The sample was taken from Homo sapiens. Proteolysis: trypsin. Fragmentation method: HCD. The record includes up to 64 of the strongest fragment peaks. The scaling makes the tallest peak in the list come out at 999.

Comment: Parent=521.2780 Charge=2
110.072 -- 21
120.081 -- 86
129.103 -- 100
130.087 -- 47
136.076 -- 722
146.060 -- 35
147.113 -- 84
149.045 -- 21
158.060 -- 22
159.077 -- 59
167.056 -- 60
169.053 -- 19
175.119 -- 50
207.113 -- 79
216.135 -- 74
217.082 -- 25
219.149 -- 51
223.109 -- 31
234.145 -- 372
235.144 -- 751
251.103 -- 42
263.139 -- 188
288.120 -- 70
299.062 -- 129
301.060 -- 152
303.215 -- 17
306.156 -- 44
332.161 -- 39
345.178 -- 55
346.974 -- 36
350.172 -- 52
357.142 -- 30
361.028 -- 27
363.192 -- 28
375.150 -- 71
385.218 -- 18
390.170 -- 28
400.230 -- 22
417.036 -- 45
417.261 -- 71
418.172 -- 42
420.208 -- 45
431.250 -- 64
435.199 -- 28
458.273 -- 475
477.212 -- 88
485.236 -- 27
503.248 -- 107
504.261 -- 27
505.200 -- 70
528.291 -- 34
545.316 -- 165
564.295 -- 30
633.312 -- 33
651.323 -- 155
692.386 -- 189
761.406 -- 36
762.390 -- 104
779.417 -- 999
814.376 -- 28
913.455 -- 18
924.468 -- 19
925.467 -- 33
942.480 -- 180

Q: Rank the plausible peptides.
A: VYSFQNRK
ID confidence: 0.99

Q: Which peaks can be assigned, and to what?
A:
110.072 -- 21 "?"
120.081 -- 86 "imm(F)"
129.103 -- 100 "y1-H2O+"
130.087 -- 47 "y1-NH3+"
136.076 -- 722 "imm(Y)"
146.060 -- 35 "?"
147.113 -- 84 "y1+"
149.045 -- 21 "?"
158.060 -- 22 "?"
159.077 -- 59 "?"
167.056 -- 60 "?"
169.053 -- 19 "?"
175.119 -- 50 "?"
207.113 -- 79 "?"
216.135 -- 74 "?"
217.082 -- 25 "?"
219.149 -- 51 "?"
223.109 -- 31 "int. YS-CO"
234.145 -- 372 "?"
235.144 -- 751 "a2+"
251.103 -- 42 "int. YS"
263.139 -- 188 "b2+"
288.120 -- 70 "?"
299.062 -- 129 "?"
301.060 -- 152 "?"
303.215 -- 17 "y2+"
306.156 -- 44 "?"
332.161 -- 39 "b3-H2O+"
345.178 -- 55 "?"
346.974 -- 36 "?"
350.172 -- 52 "b3+"
357.142 -- 30 "?"
361.028 -- 27 "?"
363.192 -- 28 "?"
375.150 -- 71 "?"
385.218 -- 18 "?"
390.170 -- 28 "?"
400.230 -- 22 "y3-NH3+"
417.036 -- 45 "?"
417.261 -- 71 "y3+"
418.172 -- 42 "?"
420.208 -- 45 "?"
431.250 -- 64 "?"
435.199 -- 28 "?"
458.273 -- 475 "?"
477.212 -- 88 "int. SFQN"
485.236 -- 27 "?"
503.248 -- 107 "?"
504.261 -- 27 "?"
505.200 -- 70 "?"
528.291 -- 34 "y4-NH3+"
545.316 -- 165 "y4+"
564.295 -- 30 "?"
633.312 -- 33 "?"
651.323 -- 155 "?"
692.386 -- 189 "y5+"
761.406 -- 36 "y6-H2O+"
762.390 -- 104 "y6-NH3+"
779.417 -- 999 "y6+"
814.376 -- 28 "?"
913.455 -- 18 "?"
924.468 -- 19 "y7-H2O+"
925.467 -- 33 "?"
942.480 -- 180 "y7+"